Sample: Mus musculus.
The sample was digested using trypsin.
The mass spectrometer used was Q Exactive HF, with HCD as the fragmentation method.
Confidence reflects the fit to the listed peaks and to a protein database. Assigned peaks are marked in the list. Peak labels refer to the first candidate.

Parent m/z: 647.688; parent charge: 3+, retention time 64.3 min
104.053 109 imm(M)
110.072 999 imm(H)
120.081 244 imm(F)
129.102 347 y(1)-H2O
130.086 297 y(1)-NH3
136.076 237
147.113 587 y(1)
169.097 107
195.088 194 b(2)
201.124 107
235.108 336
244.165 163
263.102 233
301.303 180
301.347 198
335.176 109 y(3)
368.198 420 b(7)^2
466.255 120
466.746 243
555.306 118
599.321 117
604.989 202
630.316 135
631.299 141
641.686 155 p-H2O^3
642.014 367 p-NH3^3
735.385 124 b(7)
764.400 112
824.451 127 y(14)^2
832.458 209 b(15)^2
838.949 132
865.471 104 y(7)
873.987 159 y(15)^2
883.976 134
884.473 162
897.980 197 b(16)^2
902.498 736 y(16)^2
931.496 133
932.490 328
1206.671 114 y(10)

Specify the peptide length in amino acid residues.
Peptide length = 17 residues.

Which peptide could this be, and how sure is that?
HGVGRIDIVENRFIGMK
ID confidence: firm